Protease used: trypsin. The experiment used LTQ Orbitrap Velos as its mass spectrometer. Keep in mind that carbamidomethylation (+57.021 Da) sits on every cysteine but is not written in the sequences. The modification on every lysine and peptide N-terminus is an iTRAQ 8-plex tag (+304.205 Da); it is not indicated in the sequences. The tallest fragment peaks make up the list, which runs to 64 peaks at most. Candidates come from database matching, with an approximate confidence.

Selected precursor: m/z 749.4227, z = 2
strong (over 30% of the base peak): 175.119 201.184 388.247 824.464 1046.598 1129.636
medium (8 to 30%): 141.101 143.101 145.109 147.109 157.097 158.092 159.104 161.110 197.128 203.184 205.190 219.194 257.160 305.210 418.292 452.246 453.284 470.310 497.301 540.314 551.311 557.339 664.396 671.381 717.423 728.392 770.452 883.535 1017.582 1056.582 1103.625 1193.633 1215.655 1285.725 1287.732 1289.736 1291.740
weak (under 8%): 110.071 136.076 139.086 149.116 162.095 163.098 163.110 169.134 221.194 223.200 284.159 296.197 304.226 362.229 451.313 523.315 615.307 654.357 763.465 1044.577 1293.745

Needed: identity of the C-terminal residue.
Arginine, written R.

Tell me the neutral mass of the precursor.
The value is 1496.831 Da, the product of (m/z − 1.00728) and 2.

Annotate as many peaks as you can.
y1 +R 175.119 | y4 +PVV 470.310 | y5 +S 557.339 | y6 +N 671.381 | y7 +V 770.452 | y8 +L 883.535 | y9 +Y 1046.598 | b1 +M[Oxidation] 452.246 | b2 +Y 615.307 | b3 +L 728.392 | y1-NH3 158.092 | y2-NH3 257.160 | y4-NH3 453.284 | y5-NH3 540.314 | y6-NH3 654.357 | b2-CH4SO 551.311 | b3-CH4SO 664.396 | b4-CH4SO 763.465 | parent-CH4SO^2 717.423 | int(SPV) 284.159 | int(PVV) 296.197 | imm. Y 136.076 | cleaved tag 305.210

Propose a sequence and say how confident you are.
- M[Oxidation]YLVNSPVVR: 99%